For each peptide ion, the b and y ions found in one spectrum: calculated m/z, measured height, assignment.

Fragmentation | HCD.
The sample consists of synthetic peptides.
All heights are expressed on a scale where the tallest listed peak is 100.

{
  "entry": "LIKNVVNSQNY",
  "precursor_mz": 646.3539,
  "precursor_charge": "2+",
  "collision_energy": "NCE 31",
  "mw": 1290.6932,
  "ions": [[182.081,62,"y1"],[227.175,42,"b2"],[296.124,100,"y2"],[334.229,2,"b6++"],[355.270,9,"b3"],[391.250,9,"b7++"],[424.183,12,"y3"],[434.766,15,"b8++"],[469.313,41,"b4"],[498.795,4,"b9++"],[511.215,10,"y4"],[555.817,5,"b10++"],[568.382,70,"b5"],[625.258,6,"y5"],[667.450,63,"b6"],[724.326,6,"y6"],[781.493,26,"b7"],[868.525,7,"b8"],[937.437,2,"y8"],[996.584,14,"b9"],[1065.532,25,"y9"],[1110.627,7,"b10"],[1178.616,2,"y10"]]
}

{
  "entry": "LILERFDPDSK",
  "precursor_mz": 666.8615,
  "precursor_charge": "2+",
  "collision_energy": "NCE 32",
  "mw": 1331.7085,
  "ions": [[147.113,9,"y1"],[227.175,9,"b2"],[234.145,54,"y2"],[340.259,1,"b3"],[349.172,5,"y3"],[446.225,50,"y4"],[553.777,4,"y9++"],[610.320,3,"y10++"],[625.403,4,"b5"],[772.472,2,"b6"],[864.421,2,"y7"],[887.499,100,"b7"],[984.551,1,"b8"],[993.464,4,"y8"],[1099.578,46,"b9"],[1106.548,20,"y9"],[1186.610,5,"b10"],[1219.632,3,"y10"]]
}

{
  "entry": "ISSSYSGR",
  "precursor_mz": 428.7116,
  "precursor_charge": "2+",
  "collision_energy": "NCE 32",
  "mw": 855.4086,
  "ions": [[175.119,20,"y1"],[201.123,26,"b2"],[319.172,14,"y3"],[482.236,20,"y4"],[569.268,23,"y5"],[656.300,81,"y6"],[743.332,100,"y7"]]
}

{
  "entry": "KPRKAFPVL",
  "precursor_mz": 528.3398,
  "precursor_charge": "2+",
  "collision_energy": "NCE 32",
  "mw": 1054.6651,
  "ions": [[226.155,1,"b2"],[231.170,3,"y2"],[328.223,21,"y3"],[364.732,13,"b6++"],[382.256,2,"b3"],[413.258,58,"b7++"],[462.793,100,"b8++"],[464.292,3,"y8++"],[475.292,4,"y4"],[510.351,3,"b4"],[581.388,7,"b5"],[728.457,76,"b6"],[830.525,2,"y7"],[924.578,4,"b8"],[927.577,14,"y8"]]
}

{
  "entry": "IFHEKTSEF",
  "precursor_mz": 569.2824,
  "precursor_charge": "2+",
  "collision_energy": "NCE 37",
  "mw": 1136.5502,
  "ions": [[166.086,96,"y1"],[261.160,6,"b2"],[398.219,47,"b3"],[439.206,100,"y7++"],[512.740,22,"y8++"],[527.261,15,"b4"],[611.304,41,"y5"],[655.356,7,"b5"],[740.346,46,"y6"],[877.405,50,"y7"],[972.479,6,"b8"],[1024.473,8,"y8"]]
}

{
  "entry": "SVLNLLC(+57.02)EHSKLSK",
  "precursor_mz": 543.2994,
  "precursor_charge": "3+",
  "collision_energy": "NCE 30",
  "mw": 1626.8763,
  "ions": [[147.113,7,"y1"],[187.108,35,"b2"],[234.145,11,"y2"],[300.192,4,"b3"],[347.229,5,"y3"],[414.235,1,"b4"],[475.324,1,"y4"],[494.748,11,"y8++"],[527.319,1,"b5"],[551.290,26,"y9++"],[562.356,6,"y5"],[607.832,30,"y10++"],[664.853,47,"y11++"],[699.415,5,"y6"],[721.395,100,"y12++"],[828.457,6,"y7"],[988.488,16,"y8"],[1101.572,10,"y9"],[1214.656,3,"y10"]]
}

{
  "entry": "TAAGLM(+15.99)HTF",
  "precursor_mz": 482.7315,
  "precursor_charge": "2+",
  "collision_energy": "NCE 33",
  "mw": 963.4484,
  "ions": [[166.086,9,"y1"],[173.092,100,"b2"],[244.129,9,"b3"],[267.134,5,"y2"],[301.151,3,"b4"],[332.660,4,"y5++"],[361.171,3,"y6++"],[396.689,9,"y7++"],[404.193,30,"y3"],[551.228,18,"y4"],[664.312,6,"y5"],[698.329,3,"b7"],[721.334,37,"y6"],[792.371,49,"y7"],[863.408,7,"y8"]]
}